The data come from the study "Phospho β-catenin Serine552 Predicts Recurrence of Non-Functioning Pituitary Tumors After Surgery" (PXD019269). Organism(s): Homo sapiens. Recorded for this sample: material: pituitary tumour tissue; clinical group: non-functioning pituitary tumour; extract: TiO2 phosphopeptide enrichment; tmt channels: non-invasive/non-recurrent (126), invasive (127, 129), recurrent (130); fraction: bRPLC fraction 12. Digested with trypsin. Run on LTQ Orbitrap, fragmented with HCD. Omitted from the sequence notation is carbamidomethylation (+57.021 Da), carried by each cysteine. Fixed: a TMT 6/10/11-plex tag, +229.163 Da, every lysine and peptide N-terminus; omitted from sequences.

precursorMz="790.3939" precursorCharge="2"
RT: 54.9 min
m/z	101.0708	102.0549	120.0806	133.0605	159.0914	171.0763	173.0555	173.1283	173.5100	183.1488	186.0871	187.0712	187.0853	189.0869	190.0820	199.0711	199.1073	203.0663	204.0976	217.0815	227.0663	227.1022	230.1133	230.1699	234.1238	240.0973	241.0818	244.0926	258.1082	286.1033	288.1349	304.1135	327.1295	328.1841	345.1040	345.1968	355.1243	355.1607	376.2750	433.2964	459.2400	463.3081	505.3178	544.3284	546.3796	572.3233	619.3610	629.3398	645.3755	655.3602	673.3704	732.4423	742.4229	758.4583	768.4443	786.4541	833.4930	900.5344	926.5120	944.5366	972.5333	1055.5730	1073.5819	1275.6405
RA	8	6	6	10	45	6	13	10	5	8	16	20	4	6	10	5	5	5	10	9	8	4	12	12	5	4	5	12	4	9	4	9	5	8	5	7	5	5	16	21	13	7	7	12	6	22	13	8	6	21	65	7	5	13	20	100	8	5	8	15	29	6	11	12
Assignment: DNLTLWTSDTQG - 99%
Matched intensity: 67%
Bond coverage: 9 of 11
Protein match: 14-3-3 protein zeta/delta (YWHAZ, P63104)
Organism: Homo sapiens
Residues the ladder does not order: S8-D9, Q11-G12
Ions assigned: immonium Q = 101.0708, immonium W = 159.0914, int(TS-H2O) = 171.0763, y(2)-H2O = 186.0871, y(2)-NH3 = 187.0712, int(TS) = 189.0869, int(DT-H2O) = 199.0711, int(SD) = 203.0663, y(2) = 204.0976, int(DT) = 217.0815, int(TQ) = 230.1133, whole tag = 230.1699, int(TSD-H2O) = 286.1033, int(WT) = 288.1349, int(TSD) = 304.1135, b(1) = 345.1968, b(2) = 459.2400, a(3) = 544.3284, b(3) = 572.3233, a(4) = 645.3755, b(4)-H2O = 655.3602, b(4) = 673.3704, a(5) = 758.4583, b(5)-H2O = 768.4443, b(5) = 786.4541, a(6) = 944.5366, b(6) = 972.5333, b(7)-H2O = 1055.5730, b(7) = 1073.5819, b(9) = 1275.6405